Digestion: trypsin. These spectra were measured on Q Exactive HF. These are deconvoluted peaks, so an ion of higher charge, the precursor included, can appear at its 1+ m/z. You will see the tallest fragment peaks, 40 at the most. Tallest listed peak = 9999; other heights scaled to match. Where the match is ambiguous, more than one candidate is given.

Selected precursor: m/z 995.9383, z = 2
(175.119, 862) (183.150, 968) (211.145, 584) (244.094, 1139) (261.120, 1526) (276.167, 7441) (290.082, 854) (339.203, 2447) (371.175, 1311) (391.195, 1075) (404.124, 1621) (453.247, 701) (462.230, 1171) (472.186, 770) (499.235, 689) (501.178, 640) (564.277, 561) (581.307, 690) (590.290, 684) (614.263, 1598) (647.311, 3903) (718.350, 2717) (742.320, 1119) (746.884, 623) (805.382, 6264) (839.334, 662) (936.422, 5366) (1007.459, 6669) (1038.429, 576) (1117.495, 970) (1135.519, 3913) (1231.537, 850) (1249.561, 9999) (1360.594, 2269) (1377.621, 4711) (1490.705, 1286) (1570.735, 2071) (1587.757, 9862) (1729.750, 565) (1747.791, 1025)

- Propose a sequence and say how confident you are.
  GGEC[+57.0215]PLQNQAMSAGQADTR
Assignment confidence: secure
Could also be: n/a

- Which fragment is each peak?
  175.119	y1
276.167	y2
391.195	y3
462.230	y4
590.290	y5
647.311	y6
718.350	y7
805.382	y8
936.422	y9
1007.459	y10
1135.519	y11
1249.561	y12
1377.621	y13
1490.705	y14
1587.757	y15
1747.791	y16
244.094	b3
404.124	b4
501.178	b5
614.263	b6
742.320	b7
1360.594	y13-NH3
1570.735	y15-NH3
839.334	b8-NH3
1038.429	b10-NH3
183.150	internal PL-CO
211.145	internal PL
290.082	internal EC[+57.0215]
339.203	internal PLQ
371.175	internal C[+57.0215]PL
453.247	internal PLQN
499.235	internal C[+57.0215]PLQ
581.307	internal PLQNQ

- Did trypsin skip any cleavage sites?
  Count: 0.

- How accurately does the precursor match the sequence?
  Error -0.6 ppm vs. calculated m/z 995.9389.